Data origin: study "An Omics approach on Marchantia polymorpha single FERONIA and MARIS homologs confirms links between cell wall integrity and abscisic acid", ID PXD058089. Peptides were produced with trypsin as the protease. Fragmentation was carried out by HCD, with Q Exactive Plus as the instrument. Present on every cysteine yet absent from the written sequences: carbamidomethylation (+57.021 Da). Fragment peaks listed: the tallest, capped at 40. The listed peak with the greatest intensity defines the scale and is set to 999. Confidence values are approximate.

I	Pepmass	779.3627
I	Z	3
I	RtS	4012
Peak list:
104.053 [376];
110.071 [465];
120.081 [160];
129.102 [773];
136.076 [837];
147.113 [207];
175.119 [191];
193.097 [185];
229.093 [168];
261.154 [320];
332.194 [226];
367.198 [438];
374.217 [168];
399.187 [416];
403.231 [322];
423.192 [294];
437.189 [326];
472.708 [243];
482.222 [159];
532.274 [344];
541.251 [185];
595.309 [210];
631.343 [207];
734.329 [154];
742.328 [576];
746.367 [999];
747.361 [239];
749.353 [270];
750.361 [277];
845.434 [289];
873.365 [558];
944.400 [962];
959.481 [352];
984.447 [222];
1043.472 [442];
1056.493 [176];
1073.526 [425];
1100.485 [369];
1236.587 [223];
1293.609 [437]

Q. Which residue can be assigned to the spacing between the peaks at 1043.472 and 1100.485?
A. Difference 57.013, in line with glycine (G) (residue mass 57.021).

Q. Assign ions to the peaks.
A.
m/z 104.053: immonium M
m/z 110.071: immonium H
m/z 120.081: immonium F
m/z 129.102: y1-18
m/z 136.076: immonium Y
m/z 147.113: y1
m/z 229.093: internal-NN
m/z 261.154: y2
m/z 332.194: y3
m/z 403.231: y4
m/z 437.189: b9^2+
m/z 472.708: b10^2+
m/z 532.274: y5
m/z 541.251: b6
m/z 631.343: y6
m/z 742.328: b8
m/z 746.367: y7
m/z 845.434: y8
m/z 873.365: b9
m/z 944.400: b10
m/z 959.481: y9
m/z 1043.472: b11
m/z 1056.493: y10-17
m/z 1073.526: y10
m/z 1100.485: b12
m/z 1236.587: y11
m/z 1293.609: y12

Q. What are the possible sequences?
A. AGGHAFSNMAVGYNNVDVEAANK (99%)

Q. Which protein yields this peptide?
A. glycerate dehydrogenase (AXG93_3384s1960, A0A176WGK2), residues 84 to 106.